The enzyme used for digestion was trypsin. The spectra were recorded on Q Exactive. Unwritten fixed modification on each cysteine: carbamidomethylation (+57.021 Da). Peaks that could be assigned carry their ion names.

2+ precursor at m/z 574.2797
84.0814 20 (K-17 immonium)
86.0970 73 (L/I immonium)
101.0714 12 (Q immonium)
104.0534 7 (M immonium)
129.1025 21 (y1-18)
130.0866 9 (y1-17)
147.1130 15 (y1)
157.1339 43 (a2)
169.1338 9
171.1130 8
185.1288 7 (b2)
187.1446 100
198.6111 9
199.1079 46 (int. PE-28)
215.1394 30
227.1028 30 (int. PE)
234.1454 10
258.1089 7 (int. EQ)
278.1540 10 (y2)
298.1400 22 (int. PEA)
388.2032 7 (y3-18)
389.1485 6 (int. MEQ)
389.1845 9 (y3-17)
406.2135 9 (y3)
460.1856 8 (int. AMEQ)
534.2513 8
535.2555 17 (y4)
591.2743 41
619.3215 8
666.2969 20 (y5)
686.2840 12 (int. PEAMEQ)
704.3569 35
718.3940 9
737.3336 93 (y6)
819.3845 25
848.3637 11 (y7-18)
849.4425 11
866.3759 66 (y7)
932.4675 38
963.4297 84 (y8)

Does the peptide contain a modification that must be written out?
Modifications to report: none.

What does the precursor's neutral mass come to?
Using (m/z − 1.00728) × 2, the mass is 1146.545 Da.

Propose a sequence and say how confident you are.
ALPEAMEQMK
Match probability: 99%
Apparently also in the isolation window: TIIDIGGQDSK (2+), giving 215.1394 b2 | 234.1454 y2 | 534.2513 y5 | 591.2743 y6 | 704.3569 y7 | 819.3845 y8 | 932.4675 y9